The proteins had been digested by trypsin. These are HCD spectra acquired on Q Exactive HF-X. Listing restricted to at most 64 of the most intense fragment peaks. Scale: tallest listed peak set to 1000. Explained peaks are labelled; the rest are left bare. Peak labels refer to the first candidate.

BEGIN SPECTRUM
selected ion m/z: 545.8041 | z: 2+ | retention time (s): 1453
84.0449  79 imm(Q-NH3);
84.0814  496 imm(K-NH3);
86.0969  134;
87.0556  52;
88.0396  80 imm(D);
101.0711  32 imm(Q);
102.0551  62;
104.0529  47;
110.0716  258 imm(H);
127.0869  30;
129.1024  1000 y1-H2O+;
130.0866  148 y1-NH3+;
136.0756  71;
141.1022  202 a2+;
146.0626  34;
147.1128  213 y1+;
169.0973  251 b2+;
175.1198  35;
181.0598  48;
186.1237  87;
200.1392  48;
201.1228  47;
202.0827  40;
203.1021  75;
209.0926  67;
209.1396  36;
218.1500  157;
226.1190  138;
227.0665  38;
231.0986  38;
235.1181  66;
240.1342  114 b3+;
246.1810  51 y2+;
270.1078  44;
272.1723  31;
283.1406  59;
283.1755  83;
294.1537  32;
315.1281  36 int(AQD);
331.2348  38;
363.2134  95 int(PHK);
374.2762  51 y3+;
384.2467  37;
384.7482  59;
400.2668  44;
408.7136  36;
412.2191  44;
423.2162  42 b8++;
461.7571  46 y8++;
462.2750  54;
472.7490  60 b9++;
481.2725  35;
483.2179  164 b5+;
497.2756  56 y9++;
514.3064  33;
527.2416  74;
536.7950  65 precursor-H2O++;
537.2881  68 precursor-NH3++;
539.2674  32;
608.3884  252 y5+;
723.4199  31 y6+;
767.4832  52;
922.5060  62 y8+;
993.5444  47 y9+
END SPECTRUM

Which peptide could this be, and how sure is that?
* PAAQDPHKVK [secure]

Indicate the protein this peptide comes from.
2-oxoglutarate dehydrogenase complex component E1 (Ogdh, Q60597), residues 890 to 899.